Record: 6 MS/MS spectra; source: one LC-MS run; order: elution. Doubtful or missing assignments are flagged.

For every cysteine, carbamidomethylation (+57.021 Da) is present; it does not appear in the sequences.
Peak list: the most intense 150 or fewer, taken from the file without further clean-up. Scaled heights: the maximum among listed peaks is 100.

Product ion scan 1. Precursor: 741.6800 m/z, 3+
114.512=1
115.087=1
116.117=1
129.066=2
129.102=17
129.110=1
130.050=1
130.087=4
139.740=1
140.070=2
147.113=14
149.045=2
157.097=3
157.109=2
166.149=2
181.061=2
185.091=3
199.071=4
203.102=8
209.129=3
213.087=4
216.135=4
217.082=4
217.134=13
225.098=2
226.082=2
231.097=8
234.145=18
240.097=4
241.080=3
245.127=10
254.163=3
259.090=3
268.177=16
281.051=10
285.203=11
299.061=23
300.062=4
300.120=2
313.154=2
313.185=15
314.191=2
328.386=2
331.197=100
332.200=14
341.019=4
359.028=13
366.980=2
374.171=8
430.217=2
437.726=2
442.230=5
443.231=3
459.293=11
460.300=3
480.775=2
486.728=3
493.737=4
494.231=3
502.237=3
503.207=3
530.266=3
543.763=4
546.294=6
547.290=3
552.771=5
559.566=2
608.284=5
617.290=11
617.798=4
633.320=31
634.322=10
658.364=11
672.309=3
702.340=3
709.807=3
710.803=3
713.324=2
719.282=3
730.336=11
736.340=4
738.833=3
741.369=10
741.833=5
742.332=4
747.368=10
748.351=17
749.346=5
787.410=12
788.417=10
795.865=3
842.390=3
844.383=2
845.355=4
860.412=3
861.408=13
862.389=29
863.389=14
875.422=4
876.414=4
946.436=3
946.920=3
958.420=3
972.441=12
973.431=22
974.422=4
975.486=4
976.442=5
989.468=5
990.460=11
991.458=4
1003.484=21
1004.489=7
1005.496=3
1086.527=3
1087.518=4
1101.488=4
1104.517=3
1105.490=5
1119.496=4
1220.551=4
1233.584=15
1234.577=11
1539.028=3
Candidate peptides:
1. KRPFEESETEQN(+0.98)NSSQPSK: 70%
2. KRPFEESETEQ(+0.98)NNSSQPSK: 20%
These differ only in where the modification sits.
Fragment ions (first sequence): 147.11 -> y1 +K | 234.15 -> y2 +S | 331.20 -> y3 +P | 546.29 -> y5 +SQ | 633.32 -> y6 +S | 747.37 -> y7 +N | 862.39 -> y8 +N(+0.98) | 990.46 -> y9 +Q | 1119.50 -> y10 +E | 1220.55 -> y11 +T | 285.20 -> b2 +KR | 658.36 -> b5 +PFE | 787.41 -> b6 +E | 437.73 -> b7²⁺ +S | 1003.48 -> b8 +E | 1104.52 -> b9 +T | 552.77 -> b9²⁺ | 1233.58 -> b10 +E | 617.29 -> b10²⁺ | 738.83 -> b12²⁺ +QN(+0.98) | 795.87 -> b13²⁺ +N | 946.92 -> b16²⁺ +SSQ | 129.10 -> y1-H2O | 130.09 -> y1-NH3 | 216.14 -> y2-H2O | 313.19 -> y3-H2O | 157.10 -> y3-H2O²⁺ | 442.23 -> y4-NH3 | 730.34 -> y7-NH3 | 844.38 -> y8-H2O | 845.36 -> y8-NH3 | 972.44 -> y9-H2O | 973.43 -> y9-NH3 | 486.73 -> y9-H2O²⁺ | 1101.49 -> y10-H2O | 709.81 -> y13-H2O²⁺ | 268.18 -> b2-NH3 | 493.74 -> b8-NH3²⁺ | 1086.53 -> b9-H2O | 1087.52 -> b9-NH3 | 543.76 -> b9-H2O²⁺ | 608.28 -> b10-H2O²⁺ | 672.31 -> b11-H2O²⁺ | 975.49 -> a8 | 185.09 -> int. PS | 199.07 -> int. ES-H2O | 203.10 -> int. ET-CO | 213.09 -> int. ET-H2O | 217.08 -> int. ES | 217.13 -> int. PF-CO | 231.10 -> int. ET | 241.08 -> int. EE-H2O | 245.13 -> int. PF | 254.16 -> int. RP | 259.09 -> int. EE | 374.17 -> int. PFE | 314.19 -> y3-H2O+i | 332.20 -> y3+i | 443.23 -> y4-NH3+i | 634.32 -> y6+i | 788.42 -> b6+i | 863.39 -> y8+i | 991.46 -> y9+i | 1004.49 -> b8+i | 1005.50 -> b8+2i | 1234.58 -> b10+i

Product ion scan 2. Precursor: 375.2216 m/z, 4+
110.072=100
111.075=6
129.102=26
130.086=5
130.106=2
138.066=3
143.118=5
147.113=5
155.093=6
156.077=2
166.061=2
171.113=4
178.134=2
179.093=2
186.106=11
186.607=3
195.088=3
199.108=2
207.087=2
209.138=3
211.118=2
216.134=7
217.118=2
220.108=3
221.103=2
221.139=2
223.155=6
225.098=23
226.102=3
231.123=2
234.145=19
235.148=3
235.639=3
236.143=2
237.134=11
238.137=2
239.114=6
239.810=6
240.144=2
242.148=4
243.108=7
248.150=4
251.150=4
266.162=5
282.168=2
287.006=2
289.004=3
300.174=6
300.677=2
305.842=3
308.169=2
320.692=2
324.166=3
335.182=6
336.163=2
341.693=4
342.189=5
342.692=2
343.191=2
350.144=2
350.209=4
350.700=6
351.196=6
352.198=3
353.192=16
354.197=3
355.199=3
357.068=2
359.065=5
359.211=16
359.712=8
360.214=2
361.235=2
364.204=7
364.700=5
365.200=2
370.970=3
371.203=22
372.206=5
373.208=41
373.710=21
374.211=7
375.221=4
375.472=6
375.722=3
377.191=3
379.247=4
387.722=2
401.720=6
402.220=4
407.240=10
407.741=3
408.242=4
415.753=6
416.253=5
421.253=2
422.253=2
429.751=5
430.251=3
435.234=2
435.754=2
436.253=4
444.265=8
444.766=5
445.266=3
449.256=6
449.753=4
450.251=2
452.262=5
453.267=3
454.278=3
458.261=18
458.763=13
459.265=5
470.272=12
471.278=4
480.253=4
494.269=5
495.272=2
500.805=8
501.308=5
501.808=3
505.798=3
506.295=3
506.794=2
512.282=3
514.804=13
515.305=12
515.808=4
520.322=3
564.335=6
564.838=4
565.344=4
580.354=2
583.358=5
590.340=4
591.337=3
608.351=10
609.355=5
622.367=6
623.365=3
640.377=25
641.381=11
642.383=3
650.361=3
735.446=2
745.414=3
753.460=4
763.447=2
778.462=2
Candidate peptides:
1. HKLQTHIGLVHSK: 99%
Fragment ions: 147.11 -> y1 +K | 234.15 -> y2 +S | 371.20 -> y3 +H | 186.11 -> y3²⁺ | 470.27 -> y4 +V | 235.64 -> y4²⁺ | 583.36 -> y5 +L | 640.38 -> y6 +G | 320.69 -> y6²⁺ | 753.46 -> y7 +I | 454.28 -> y12³⁺ | 266.16 -> b2 +HK | 379.25 -> b3 +L | 608.35 -> b5 +QT | 745.41 -> b6 +H | 373.21 -> b6²⁺ | 429.75 -> b7²⁺ +I | 458.26 -> b8²⁺ +G | 305.84 -> b8³⁺ | 514.80 -> b9²⁺ +L | 564.34 -> b10²⁺ +V | 129.10 -> y1-H2O | 130.09 -> y1-NH3 | 216.13 -> y2-H2O | 217.12 -> y2-NH3 | 353.19 -> y3-H2O | 452.26 -> y4-H2O | 622.37 -> y6-H2O | 735.45 -> y7-H2O | 248.15 -> b2-H2O | 361.24 -> b3-H2O | 590.34 -> b5-H2O | 364.20 -> b6-H2O²⁺ | 364.70 -> b6-NH3²⁺ | 449.26 -> b8-H2O²⁺ | 505.80 -> b9-H2O²⁺ | 580.35 -> a5 | 375.22 -> parent⁴⁺ | 143.12 -> int. IG-CO | 171.11 -> int. IG | 207.09 -> int. HS-H2O | 209.14 -> int. VH-CO | 211.12 -> int. TH-CO | 221.10 -> int. TH-H2O | 223.16 -> int. HI-CO | 225.10 -> int. HS | 237.13 -> int. VH | 239.11 -> int. TH | 242.15 -> int. LQ | 251.15 -> int. HI | 308.17 -> int. HIG | 324.17 -> int. VHS | 352.20 -> int. THI | 407.24 -> int. GLVH | 421.25 -> int. HIGL | 480.25 -> int. LQTH | 110.07 -> imm H | 111.08 -> imm H+i | 130.11 -> y1-H2O+i | 186.61 -> y3²⁺+i | 226.10 -> int. HS+i | 235.15 -> y2+i | 238.14 -> int. VH+i | 354.20 -> y3-H2O+i | 365.20 -> b6-NH3²⁺+i | 372.21 -> y3+i | 373.71 -> b6²⁺+i | 374.21 -> b6²⁺+2i | 375.47 -> parent⁴⁺+i | 375.72 -> parent⁴⁺+2i | 408.24 -> int. GLVH+i | 430.25 -> b7²⁺+i | 458.76 -> b8²⁺+i | 459.27 -> b8²⁺+2i | 471.28 -> y4+i | 506.30 -> b9-H2O²⁺+i | 506.79 -> b9-H2O²⁺+2i | 515.31 -> b9²⁺+i | 515.81 -> b9²⁺+2i | 564.84 -> b10²⁺+i | 565.34 -> b10²⁺+2i | 609.36 -> b5+i | 641.38 -> y6+i | 642.38 -> y6+2i

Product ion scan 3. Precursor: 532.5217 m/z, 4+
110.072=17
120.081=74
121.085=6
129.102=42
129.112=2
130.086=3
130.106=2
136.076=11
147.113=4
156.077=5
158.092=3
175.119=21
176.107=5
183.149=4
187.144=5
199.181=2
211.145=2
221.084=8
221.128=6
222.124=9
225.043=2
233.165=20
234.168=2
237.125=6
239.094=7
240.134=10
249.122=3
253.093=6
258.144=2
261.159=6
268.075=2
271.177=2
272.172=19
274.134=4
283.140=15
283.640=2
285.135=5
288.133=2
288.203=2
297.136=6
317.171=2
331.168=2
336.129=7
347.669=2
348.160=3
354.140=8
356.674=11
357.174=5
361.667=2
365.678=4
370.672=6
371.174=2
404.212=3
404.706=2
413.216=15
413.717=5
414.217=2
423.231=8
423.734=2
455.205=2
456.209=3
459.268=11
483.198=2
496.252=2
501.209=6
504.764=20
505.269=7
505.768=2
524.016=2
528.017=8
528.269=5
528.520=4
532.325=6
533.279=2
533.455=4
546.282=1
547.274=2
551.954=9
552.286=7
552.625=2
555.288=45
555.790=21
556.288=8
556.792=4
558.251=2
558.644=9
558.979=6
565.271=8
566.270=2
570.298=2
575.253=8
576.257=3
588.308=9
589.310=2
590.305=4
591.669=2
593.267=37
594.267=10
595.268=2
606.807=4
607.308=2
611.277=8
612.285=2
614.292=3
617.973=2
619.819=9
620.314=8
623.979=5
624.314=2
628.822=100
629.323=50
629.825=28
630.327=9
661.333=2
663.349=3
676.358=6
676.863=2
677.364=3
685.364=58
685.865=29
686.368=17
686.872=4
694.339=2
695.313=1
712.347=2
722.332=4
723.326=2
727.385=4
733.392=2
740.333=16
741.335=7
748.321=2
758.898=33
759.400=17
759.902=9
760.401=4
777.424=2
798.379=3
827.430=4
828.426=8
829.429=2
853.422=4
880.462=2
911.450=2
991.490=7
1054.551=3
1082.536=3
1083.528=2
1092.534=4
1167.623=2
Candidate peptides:
1. EKTDHFIFTYTREGNLR: 99%
Fragment ions: 175.12 -> y1 +R | 288.20 -> y2 +L | 459.27 -> y4 +GN | 588.31 -> y5 +E | 423.23 -> y7²⁺ +TR | 504.76 -> y8²⁺ +Y | 555.29 -> y9²⁺ +T | 628.82 -> y10²⁺ +F | 685.36 -> y11²⁺ +I | 758.90 -> y12²⁺ +F | 827.43 -> y13²⁺ +H | 551.95 -> y13³⁺ | 623.98 -> y15³⁺ +TD | 258.14 -> b2 +EK | 611.28 -> b5 +TDH | 158.09 -> y1-NH3 | 271.18 -> y2-NH3 | 570.30 -> y5-H2O | 727.39 -> y6-NH3 | 828.43 -> y7-NH3 | 991.49 -> y8-NH3 | 496.25 -> y8-NH3²⁺ | 1092.53 -> y9-NH3 | 546.28 -> y9-H2O²⁺ | 619.82 -> y10-H2O²⁺ | 676.36 -> y11-H2O²⁺ | 240.13 -> b2-H2O | 456.21 -> b4-H2O | 593.27 -> b5-H2O | 297.14 -> b5-H2O²⁺ | 740.33 -> b6-H2O | 370.67 -> b6-H2O²⁺ | 853.42 -> b7-H2O | 528.02 -> parent-H2O⁴⁺ | 528.27 -> parent-NH3⁴⁺ | 221.13 -> int. FT-CO | 233.17 -> int. FI-CO | 249.12 -> int. FT | 253.09 -> int. DH | 261.16 -> int. FI | 285.14 -> int. HF | 336.13 -> int. TDH-H2O | 354.14 -> int. TDH | 501.21 -> int. TDHF | 110.07 -> imm H | 120.08 -> imm F | 129.11 -> imm R | 136.08 -> imm Y | 121.09 -> imm F+i | 234.17 -> int. FI-CO+i | 371.17 -> b6-H2O²⁺+i | 423.73 -> y7²⁺+i | 505.27 -> y8²⁺+i | 505.77 -> y8²⁺+2i | 528.52 -> parent-NH3⁴⁺+i | 552.29 -> y13³⁺+i | 552.63 -> y13³⁺+2i | 555.79 -> y9²⁺+i | 556.29 -> y9²⁺+2i | 556.79 -> y9²⁺+3i | 589.31 -> y5+i | 594.27 -> b5-H2O+i | 595.27 -> b5-H2O+2i | 612.29 -> b5+i | 624.31 -> y15³⁺+i | 629.32 -> y10²⁺+i | 629.83 -> y10²⁺+2i | 630.33 -> y10²⁺+3i | 676.86 -> y11-H2O²⁺+i | 685.87 -> y11²⁺+i | 686.37 -> y11²⁺+2i | 686.87 -> y11²⁺+3i | 741.34 -> b6-H2O+i | 759.40 -> y12²⁺+i | 759.90 -> y12²⁺+2i | 760.40 -> y12²⁺+3i | 829.43 -> y7-NH3+i

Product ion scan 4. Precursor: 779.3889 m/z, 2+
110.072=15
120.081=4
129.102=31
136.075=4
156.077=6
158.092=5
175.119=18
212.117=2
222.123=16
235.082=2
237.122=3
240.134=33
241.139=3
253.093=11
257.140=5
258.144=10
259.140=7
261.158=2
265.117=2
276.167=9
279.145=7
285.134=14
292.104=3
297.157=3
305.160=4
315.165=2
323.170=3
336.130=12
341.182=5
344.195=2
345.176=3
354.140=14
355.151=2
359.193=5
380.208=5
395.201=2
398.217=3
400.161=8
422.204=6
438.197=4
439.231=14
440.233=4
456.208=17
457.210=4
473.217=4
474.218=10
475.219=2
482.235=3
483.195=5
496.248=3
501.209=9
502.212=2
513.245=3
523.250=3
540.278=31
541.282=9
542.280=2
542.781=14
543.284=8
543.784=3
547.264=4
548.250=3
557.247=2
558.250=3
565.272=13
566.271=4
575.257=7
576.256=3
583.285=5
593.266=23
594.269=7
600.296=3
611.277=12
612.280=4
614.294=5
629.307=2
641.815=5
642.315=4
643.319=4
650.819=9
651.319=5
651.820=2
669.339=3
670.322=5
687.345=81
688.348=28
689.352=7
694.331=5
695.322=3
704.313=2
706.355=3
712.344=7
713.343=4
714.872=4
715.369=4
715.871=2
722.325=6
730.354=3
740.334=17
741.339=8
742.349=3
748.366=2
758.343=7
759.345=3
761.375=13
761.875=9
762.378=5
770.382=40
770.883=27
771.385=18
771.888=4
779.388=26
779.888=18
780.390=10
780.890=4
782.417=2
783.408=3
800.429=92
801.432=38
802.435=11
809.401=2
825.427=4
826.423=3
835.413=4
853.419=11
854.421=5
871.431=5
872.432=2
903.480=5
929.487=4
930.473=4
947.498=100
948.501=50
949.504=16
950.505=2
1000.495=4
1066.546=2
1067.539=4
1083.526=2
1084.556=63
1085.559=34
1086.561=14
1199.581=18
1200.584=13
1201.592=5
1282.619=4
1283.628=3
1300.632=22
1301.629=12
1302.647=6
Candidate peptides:
1. EKTDHFIFTYTR: 99%
Fragment ions: 175.12 -> y1 +R | 276.17 -> y2 +T | 439.23 -> y3 +Y | 540.28 -> y4 +T | 687.35 -> y5 +F | 800.43 -> y6 +I | 947.50 -> y7 +F | 1084.56 -> y8 +H | 542.78 -> y8²⁺ | 1199.58 -> y9 +D | 600.30 -> y9²⁺ | 1300.63 -> y10 +T | 650.82 -> y10²⁺ | 714.87 -> y11²⁺ +K | 258.14 -> b2 +EK | 359.19 -> b3 +T | 474.22 -> b4 +D | 611.28 -> b5 +H | 758.34 -> b6 +F | 871.43 -> b7 +I | 1282.62 -> b10 +FTY | 158.09 -> y1-NH3 | 259.14 -> y2-NH3 | 422.20 -> y3-NH3 | 523.25 -> y4-NH3 | 669.34 -> y5-H2O | 670.32 -> y5-NH3 | 782.42 -> y6-H2O | 783.41 -> y6-NH3 | 929.49 -> y7-H2O | 930.47 -> y7-NH3 | 1066.55 -> y8-H2O | 1067.54 -> y8-NH3 | 706.36 -> y11-NH3²⁺ | 240.13 -> b2-H2O | 341.18 -> b3-H2O | 456.21 -> b4-H2O | 593.27 -> b5-H2O | 740.33 -> b6-H2O | 853.42 -> b7-H2O | 1000.50 -> b8-H2O | 583.29 -> a5 | 730.35 -> a6 | 770.38 -> parent-H2O²⁺ | 779.39 -> parent²⁺ | 237.12 -> int. TY-CO | 253.09 -> int. DH | 257.14 -> int. HF-CO | 261.16 -> int. FI | 265.12 -> int. TY | 285.13 -> int. HF | 336.13 -> int. TDH-H2O | 345.18 -> int. KTD | 354.14 -> int. TDH | 398.22 -> int. HFI | 400.16 -> int. DHF | 482.24 -> int. KTDH | 501.21 -> int. TDHF | 513.25 -> int. DHFI | 110.07 -> imm H | 120.08 -> imm F | 136.08 -> imm Y | 241.14 -> b2-H2O+i | 440.23 -> y3+i | 457.21 -> b4-H2O+i | 475.22 -> b4+i | 502.21 -> int. TDHF+i | 541.28 -> y4+i | 542.28 -> y4+2i | 543.28 -> y8²⁺+i | 543.78 -> y8²⁺+2i | 594.27 -> b5-H2O+i | 612.28 -> b5+i | 651.32 -> y10²⁺+i | 651.82 -> y10²⁺+2i | 688.35 -> y5+i | 689.35 -> y5+2i | 715.37 -> y11²⁺+i | 715.87 -> y11²⁺+2i | 741.34 -> b6-H2O+i | 742.35 -> b6-H2O+2i | 759.35 -> b6+i | 770.88 -> parent-H2O²⁺+i | 771.39 -> parent-H2O²⁺+2i | 771.89 -> parent-H2O²⁺+3i | 779.89 -> parent²⁺+i | 780.39 -> parent²⁺+2i | 780.89 -> parent²⁺+3i | 801.43 -> y6+i | 802.44 -> y6+2i | 854.42 -> b7-H2O+i | 872.43 -> b7+i | 948.50 -> y7+i | 949.50 -> y7+2i | 950.51 -> y7+3i | 1085.56 -> y8+i | 1086.56 -> y8+2i | 1200.58 -> y9+i | 1201.59 -> y9+2i | 1283.63 -> b10+i | 1301.63 -> y10+i

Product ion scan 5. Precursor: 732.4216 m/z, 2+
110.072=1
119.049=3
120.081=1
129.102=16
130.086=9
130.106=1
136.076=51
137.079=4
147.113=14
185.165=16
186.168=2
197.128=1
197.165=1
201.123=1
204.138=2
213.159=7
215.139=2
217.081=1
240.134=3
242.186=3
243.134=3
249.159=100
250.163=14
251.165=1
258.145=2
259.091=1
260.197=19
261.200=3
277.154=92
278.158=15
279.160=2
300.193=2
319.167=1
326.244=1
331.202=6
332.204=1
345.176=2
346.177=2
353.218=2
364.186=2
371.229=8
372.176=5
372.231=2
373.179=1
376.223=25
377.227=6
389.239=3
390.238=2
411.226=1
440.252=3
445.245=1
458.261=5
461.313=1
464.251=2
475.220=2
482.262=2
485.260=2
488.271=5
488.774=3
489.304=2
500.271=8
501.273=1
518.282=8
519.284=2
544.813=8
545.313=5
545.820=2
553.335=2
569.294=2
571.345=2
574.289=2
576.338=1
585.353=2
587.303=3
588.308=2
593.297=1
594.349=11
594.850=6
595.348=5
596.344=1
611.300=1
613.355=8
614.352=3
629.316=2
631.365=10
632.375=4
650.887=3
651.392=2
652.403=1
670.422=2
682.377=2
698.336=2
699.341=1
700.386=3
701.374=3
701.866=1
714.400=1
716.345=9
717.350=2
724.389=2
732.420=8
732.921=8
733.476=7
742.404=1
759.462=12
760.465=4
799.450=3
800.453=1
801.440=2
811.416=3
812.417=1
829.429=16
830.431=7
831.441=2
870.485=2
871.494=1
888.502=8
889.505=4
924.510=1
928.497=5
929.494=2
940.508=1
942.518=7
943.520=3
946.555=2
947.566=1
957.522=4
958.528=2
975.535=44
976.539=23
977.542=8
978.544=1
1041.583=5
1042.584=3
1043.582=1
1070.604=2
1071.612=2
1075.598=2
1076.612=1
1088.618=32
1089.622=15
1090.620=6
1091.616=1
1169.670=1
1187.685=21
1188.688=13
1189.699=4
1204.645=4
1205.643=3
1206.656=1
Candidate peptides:
1. YLVISEKLEEIK: 99%
Fragment ions: 147.11 -> y1 +K | 260.20 -> y2 +I | 389.24 -> y3 +E | 518.28 -> y4 +E | 631.37 -> y5 +L | 759.46 -> y6 +K | 888.50 -> y7 +E | 975.54 -> y8 +S | 488.27 -> y8²⁺ | 1088.62 -> y9 +I | 544.81 -> y9²⁺ | 1187.69 -> y10 +V | 594.35 -> y10²⁺ | 650.89 -> y11²⁺ +L | 277.15 -> b2 +YL | 376.22 -> b3 +V | 489.30 -> b4 +I | 576.34 -> b5 +S | 946.56 -> b8 +EKL | 1075.60 -> b9 +E | 1204.65 -> b10 +E | 129.10 -> y1-H2O | 130.09 -> y1-NH3 | 242.19 -> y2-H2O | 371.23 -> y3-H2O | 500.27 -> y4-H2O | 613.36 -> y5-H2O | 870.49 -> y7-H2O | 957.52 -> y8-H2O | 1070.60 -> y9-H2O | 1169.67 -> y10-H2O | 249.16 -> a2 | 461.31 -> a4 | 732.42 -> parent²⁺ | 185.17 -> int. LV-CO | 201.12 -> int. IS | 213.16 -> int. LV | 215.14 -> int. LE-CO | 217.08 -> int. SE | 240.13 -> int. EK-H2O | 243.13 -> int. LE | 258.15 -> int. EK | 259.09 -> int. EE | 300.19 -> int. VIS | 326.24 -> int. LVI | 345.18 -> int. SEK | 372.18 -> int. LEE | 458.26 -> int. ISEK | 485.26 -> int. LEEI | 136.08 -> imm Y | 130.11 -> y1-H2O+i | 137.08 -> imm Y+i | 186.17 -> int. LV-CO+i | 250.16 -> a2+i | 251.17 -> a2+2i | 261.20 -> y2+i | 278.16 -> b2+i | 279.16 -> b2+2i | 372.23 -> y3-H2O+i | 373.18 -> int. LEE+i | 377.23 -> b3+i | 488.77 -> y8²⁺+i | 501.27 -> y4-H2O+i | 519.28 -> y4+i | 545.31 -> y9²⁺+i | 545.82 -> y9²⁺+2i | 594.85 -> y10²⁺+i | 595.35 -> y10²⁺+2i | 651.39 -> y11²⁺+i | 732.92 -> parent²⁺+i | 760.47 -> y6+i | 871.49 -> y7-H2O+i | 889.51 -> y7+i | 947.57 -> b8+i | 958.53 -> y8-H2O+i | 976.54 -> y8+i | 977.54 -> y8+2i | 978.54 -> y8+3i | 1071.61 -> y9-H2O+i | 1089.62 -> y9+i | 1090.62 -> y9+2i | 1091.62 -> y9+3i | 1188.69 -> y10+i | 1189.70 -> y10+2i | 1205.64 -> b10+i | 1206.66 -> b10+2i

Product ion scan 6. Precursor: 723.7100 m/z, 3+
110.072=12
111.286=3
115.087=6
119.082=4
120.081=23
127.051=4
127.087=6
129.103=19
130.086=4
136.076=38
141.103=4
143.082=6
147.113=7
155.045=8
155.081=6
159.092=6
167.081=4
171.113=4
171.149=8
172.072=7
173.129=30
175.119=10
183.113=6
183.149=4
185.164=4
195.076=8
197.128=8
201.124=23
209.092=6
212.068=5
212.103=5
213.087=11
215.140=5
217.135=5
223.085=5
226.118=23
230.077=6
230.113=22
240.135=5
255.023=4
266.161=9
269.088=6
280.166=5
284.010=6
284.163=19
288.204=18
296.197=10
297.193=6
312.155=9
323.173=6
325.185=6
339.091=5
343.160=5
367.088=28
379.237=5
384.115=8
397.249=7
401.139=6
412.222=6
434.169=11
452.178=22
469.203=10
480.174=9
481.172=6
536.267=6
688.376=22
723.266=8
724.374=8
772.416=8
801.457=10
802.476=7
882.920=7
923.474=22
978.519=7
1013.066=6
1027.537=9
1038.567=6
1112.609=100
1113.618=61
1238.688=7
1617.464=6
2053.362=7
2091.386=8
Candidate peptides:
1. GNNDILSITQ(+0.98)PDVIYQIHK: 85%
Fragment ions: 147.11 -> y1 +K | 397.25 -> y3 +IH | 688.38 -> y5 +YQ | 801.46 -> y6 +I | 1112.61 -> y9 +PDV | 172.07 -> b2 +GN | 401.14 -> b4 +ND | 129.10 -> y1-H2O | 130.09 -> y1-NH3 | 266.16 -> y2-H2O | 155.05 -> b2-NH3 | 269.09 -> b3-NH3 | 384.12 -> b4-NH3 | 312.16 -> int. PDV | 343.16 -> int. NDI | 110.07 -> imm H | 136.08 -> imm Y | 1113.62 -> y9+i

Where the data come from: The sample comes from Homo sapiens. Enzyme used for proteolysis: trypsin. The experiment used HCD for fragmentation.